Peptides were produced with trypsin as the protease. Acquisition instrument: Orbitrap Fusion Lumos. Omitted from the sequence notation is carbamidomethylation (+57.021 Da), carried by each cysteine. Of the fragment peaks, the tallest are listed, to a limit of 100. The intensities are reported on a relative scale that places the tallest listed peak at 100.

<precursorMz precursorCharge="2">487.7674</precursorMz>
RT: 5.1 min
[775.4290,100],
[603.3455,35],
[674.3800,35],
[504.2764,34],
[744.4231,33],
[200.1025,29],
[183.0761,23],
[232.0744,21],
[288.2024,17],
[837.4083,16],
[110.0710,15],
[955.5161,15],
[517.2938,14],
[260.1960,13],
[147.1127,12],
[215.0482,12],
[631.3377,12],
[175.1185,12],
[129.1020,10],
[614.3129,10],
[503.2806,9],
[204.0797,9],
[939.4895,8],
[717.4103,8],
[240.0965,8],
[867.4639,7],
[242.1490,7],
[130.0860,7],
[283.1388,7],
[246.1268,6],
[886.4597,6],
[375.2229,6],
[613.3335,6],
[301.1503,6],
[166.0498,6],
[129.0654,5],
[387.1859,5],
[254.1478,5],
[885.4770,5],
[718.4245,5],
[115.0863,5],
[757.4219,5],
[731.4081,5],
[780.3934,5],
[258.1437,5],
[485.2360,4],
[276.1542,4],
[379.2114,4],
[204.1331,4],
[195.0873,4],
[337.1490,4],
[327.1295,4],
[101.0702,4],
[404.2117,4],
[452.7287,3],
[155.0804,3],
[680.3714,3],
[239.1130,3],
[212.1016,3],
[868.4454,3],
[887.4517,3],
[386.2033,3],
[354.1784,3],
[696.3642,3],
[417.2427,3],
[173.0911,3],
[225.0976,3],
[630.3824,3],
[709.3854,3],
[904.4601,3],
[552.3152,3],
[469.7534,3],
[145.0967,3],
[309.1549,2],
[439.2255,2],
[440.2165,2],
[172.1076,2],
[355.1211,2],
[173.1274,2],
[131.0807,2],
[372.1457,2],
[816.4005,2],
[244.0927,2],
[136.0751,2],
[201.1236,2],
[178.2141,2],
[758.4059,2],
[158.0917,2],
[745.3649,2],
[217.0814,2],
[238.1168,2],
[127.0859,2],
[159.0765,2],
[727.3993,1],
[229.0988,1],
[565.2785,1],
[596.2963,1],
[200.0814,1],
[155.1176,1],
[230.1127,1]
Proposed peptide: AQTAVSELR
Assignment confidence: secure, 99%
Other possibilities: none found
Elemental formula: C40H71N13O15; Precursor error: +1.0 ppm; Backbone bonds with an ion: 7 of 8; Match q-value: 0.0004; Precursor neutral mass: 973.520 Da; Residues the ladder does not order: A1-Q2
Fragment ions: y1 175.1185, y2 288.2024, y3 417.2427, y4 504.2764, y5 603.3455, y6 674.3800, y7 775.4290, b2 200.1025, b3 301.1503, y1-NH3 158.0917, y7-H2O 757.4219, y7-NH3 758.4059, y7-H2O²⁺ 379.2114, y8-H2O 885.4770, y8-NH3 886.4597, b2-NH3 183.0761, b3-H2O 283.1388, b4-H2O 354.1784, a2 172.1076, int(TA-CO) 145.0967, int(TA-H2O) 155.0804, int(TA) 173.0911, int(QT-H2O) 212.1016, int(SE) 217.0814, int(QT) 230.1127, int(AVS) 258.1437, int(AVSE) 387.1859, immonium Q 101.0702